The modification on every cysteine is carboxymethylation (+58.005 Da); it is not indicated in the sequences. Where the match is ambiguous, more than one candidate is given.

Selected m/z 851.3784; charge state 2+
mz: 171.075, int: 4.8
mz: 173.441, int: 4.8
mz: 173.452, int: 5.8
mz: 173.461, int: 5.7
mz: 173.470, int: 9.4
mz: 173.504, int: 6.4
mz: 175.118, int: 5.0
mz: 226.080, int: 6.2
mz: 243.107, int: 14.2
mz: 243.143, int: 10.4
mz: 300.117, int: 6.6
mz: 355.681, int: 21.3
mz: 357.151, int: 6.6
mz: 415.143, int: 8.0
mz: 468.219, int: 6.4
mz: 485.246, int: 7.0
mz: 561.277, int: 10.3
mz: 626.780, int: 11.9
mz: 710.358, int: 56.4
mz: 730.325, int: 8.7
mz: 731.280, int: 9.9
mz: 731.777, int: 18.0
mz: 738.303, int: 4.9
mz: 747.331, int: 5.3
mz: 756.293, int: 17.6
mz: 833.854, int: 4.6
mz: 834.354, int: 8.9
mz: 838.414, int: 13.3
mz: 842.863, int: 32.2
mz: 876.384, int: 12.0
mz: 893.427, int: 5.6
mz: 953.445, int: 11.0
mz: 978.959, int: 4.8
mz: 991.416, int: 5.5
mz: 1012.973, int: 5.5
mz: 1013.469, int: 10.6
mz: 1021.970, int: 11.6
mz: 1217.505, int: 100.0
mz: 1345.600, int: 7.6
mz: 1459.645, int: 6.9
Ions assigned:
  175.12 y1
  226.08 b2-NH3
  243.11 b2
  243.14 internal-NK
  357.15 b3
  468.22 b4-NH3
  485.25 b4
  561.28 y4
  730.33 y12^2+
  842.86 parent-NH3^2+
  876.38 y7
  991.42 y8
  1217.51 y10
  1345.60 y11
  1459.65 y12
Rank 1: NQNKPEDEADEWAR
Posterior probability: 0.99
Not ruled out: none
Chemical formula: C70H104N22O28 | Calculated mass: 1700.7390 Da | Precursor error: +1.9 ppm | Intensity explained: 47% | Bond coverage: 7 of 13 | Precursor neutral mass: 1700.742 Da | Residues the ladder does not order: N1-Q2, P5-E6, E8-D10, E11-A13

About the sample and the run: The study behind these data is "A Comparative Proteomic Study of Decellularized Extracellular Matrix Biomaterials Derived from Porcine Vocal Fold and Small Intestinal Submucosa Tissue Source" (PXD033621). This one is from Sus scrofa. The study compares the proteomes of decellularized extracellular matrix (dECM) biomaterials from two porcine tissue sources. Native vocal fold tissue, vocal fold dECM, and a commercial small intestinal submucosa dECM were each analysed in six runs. Conditions of this sample: material: vocal fold; treatment: native (not decellularized). The sample was digested using trypsin. Spectra from Orbitrap Fusion.